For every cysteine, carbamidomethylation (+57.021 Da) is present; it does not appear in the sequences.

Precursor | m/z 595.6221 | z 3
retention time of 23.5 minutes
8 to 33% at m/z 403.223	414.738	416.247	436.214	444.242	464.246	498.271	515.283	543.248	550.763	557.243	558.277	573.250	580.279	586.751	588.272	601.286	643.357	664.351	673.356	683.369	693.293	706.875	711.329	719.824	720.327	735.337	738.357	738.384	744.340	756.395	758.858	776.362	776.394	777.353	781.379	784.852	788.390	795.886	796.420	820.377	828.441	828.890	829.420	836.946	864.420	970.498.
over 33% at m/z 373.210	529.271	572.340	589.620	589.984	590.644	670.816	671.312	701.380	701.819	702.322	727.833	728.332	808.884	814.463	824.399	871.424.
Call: HGGITNMMDRLNNPSK (very strong)
Molecular formula: C72H121N25O24S2
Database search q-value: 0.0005
Source protein: Ketol-acid reductoisomerase (NADP(+)) (ilvC, A0A444VYI4)
Measured neutral mass: 1783.844 Da
Order taken from the database: G3-N6, M8-D9, L11-N12, S15-K16
Fragment assignments: {"414.738": "y7^2", "557.243": "b10^2", "580.279": "b6", "589.620": "precursor-18^3", "670.816": "b12^2", "671.312": "b12^2 isotope", "701.819": "y12-18^2", "702.322": "y12-17^2", "711.329": "b7", "727.833": "b13^2", "728.332": "b13^2 isotope", "758.858": "y13-17^2", "776.362": "b14^2", "795.886": "y14^2", "824.399": "y15^2"}

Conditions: Sample from Flavobacterium sp. F52. Conditions of this sample: strain: DSM2064 (UW101); material: whole cells; medium: minimal A medium with glucose. Protein digestion was performed with trypsin. Tandem mass spectra were obtained on Orbitrap Fusion.